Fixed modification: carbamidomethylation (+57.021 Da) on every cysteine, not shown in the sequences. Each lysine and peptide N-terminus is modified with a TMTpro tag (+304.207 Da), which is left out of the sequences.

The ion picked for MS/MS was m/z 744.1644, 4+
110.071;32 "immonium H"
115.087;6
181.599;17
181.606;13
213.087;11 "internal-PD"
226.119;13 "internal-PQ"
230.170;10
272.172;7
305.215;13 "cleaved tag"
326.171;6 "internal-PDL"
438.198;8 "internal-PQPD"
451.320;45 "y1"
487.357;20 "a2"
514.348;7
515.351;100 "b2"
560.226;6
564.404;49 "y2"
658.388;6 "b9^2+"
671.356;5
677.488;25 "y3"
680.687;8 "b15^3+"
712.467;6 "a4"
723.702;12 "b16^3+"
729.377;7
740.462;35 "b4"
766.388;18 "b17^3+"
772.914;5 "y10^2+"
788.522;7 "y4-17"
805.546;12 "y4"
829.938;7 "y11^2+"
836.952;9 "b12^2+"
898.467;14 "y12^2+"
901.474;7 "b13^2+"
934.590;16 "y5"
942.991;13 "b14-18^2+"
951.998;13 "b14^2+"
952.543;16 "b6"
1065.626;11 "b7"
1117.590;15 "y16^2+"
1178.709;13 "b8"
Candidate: PIPQPDLLHNNEETHEQILK (99%)
Modified residues: only the fixed ones
Molecular formula: C120[13C]14H215N31[15N]4O40
Theoretical neutral mass: 2972.6217 Da
Bonds covered: 15 of 19
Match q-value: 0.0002
Protein match: Large ribosomal subunit protein mL42 (Mrpl42, Q9CPV3)
Position in protein: 73-92

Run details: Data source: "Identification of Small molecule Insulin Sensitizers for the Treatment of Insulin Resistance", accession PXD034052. The sample comes from Mus musculus. Recorded for this sample: multiplex: pooled TMTpro-16plex channels of mixed experimental conditions. Proteins were proteolysed with trypsin. The peptide ions were fragmented by HCD; the mass spectrometer was Orbitrap Eclipse.